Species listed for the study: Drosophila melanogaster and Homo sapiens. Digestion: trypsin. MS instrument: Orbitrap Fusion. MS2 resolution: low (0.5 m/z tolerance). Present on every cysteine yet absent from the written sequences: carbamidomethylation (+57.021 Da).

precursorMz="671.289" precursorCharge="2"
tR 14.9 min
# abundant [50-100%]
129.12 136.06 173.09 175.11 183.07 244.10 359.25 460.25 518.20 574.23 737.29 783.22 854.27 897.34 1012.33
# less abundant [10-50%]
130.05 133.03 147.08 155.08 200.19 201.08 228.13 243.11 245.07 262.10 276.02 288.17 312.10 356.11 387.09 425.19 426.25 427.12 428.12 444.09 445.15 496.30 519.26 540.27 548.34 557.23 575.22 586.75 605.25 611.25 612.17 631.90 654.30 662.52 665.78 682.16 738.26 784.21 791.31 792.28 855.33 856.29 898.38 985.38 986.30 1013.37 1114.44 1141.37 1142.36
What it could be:
1. EAEDCYNTALR [99%]
Modified residues: only the fixed ones
Formula: C54H84N16O22S
Monoisotopic mass: 1340.5667 Da
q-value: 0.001
Observed mass: 1340.563 Da
Order not shown by the fragments: E1-A2
Ions assigned:
* 136.06 = imm(Y)
* 173.09 = a2
* 175.11 = y1
* 183.07 = b2-H2O
* 201.08 = b2
* 288.17 = y2
* 312.10 = b3-H2O
* 359.25 = y3
* 427.12 = b4-H2O
* 460.25 = y4
* 557.23 = y5-NH3
* 574.23 = y5
* 575.22 = y5 M+1
* 605.25 = b5
* 662.52 = precursor-H2O 2+
* 737.29 = y6
* 738.26 = y6 M+1
* 897.34 = y7
* 898.38 = y7 M+1
* 1012.33 = y8
* 1013.37 = y8 M+1
* 1141.37 = y9
* 1142.36 = y9 M+1